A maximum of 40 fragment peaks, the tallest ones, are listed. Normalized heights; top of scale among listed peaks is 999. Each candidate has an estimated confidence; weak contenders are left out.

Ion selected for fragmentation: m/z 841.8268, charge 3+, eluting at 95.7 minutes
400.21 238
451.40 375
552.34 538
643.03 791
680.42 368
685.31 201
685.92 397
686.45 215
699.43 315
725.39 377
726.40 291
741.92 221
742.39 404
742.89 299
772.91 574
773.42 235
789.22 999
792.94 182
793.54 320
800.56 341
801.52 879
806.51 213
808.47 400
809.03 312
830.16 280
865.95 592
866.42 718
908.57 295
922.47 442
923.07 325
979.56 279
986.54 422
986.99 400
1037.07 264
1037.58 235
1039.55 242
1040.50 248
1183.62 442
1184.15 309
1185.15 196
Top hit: (+304.21)-K(+304.21)GEFVDLFADLQTK(+304.21) (98%)
PTMs: a TMTpro tag on the N-terminus, a TMTpro tag on K1 and a TMTpro tag on K14
Taxon: Streptomyces formicae
Order taken from the database: K1-D6
Peak assignments: 451.40 y1, 552.34 y2, 643.03 b6^2, 680.42 y3, 699.43 b7^2, 772.91 b8^2, 793.54 y4, 808.47 b9^2, 866.42 b10^2, 908.57 y5, 922.47 b11^2, 979.56 y6, 986.54 b12^2, 1037.07 b13^2

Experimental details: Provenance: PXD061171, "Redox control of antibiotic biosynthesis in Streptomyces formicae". Species: Streptomyces formicae. Sample conditions: material: whole-cell biomass; medium: SFM agar; time: 5 days growth. Cleavage enzyme: trypsin. Spectra from Orbitrap Eclipse, fragmentation method CID. Fragment m/z values are accurate only to about 0.5.